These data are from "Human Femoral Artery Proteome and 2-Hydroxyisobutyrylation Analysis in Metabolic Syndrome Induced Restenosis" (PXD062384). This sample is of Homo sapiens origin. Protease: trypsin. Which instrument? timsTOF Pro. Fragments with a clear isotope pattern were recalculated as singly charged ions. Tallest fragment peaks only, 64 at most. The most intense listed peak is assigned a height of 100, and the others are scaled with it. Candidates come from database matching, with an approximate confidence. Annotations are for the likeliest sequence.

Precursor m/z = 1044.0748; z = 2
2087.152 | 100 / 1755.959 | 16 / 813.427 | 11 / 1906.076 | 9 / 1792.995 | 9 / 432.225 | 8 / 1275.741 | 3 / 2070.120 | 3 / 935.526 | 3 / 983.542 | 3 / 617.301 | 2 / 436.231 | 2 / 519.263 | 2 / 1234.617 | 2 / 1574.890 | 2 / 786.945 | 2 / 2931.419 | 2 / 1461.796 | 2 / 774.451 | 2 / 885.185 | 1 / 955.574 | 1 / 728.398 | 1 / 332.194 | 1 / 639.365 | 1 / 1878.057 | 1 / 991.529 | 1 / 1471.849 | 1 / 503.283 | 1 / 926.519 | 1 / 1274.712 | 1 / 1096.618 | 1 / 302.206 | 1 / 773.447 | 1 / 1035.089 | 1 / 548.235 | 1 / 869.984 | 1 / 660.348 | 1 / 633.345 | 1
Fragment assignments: 432.225: y3 +HIY; 617.301: y5 +GQ; 813.427: y7 +PV; 926.519: y8 +L; 983.542: y9 +G; 1096.618: y10 +L; 1755.959: y16; 332.194: b3 +FAL; 991.529: b9; 1274.712: b12 +LGL; 1792.995: b17; 1906.076: b18 +I; 869.984: y16-NH3²⁺; 1035.089: precursor-H2O²⁺; 2087.152: precursor; 436.231: int(GQHI); 660.348: int(PSPQHI)
Call: FALPSPQHILGLPVGQHIY
Assignment confidence: 99%
Mods: none
Calculated monoisotopic mass: 2086.1364 Da
Error: -0.6 ppm
Bonds covered: 9 of 18
From protein: NADH-cytochrome b5 reductase 3 (CYB5R3, P00387)
Location: 62-80
Measured neutral mass: 2086.135 Da
Order not shown by the fragments: F1-L3, P4-I9, P13-V14, G15-Q16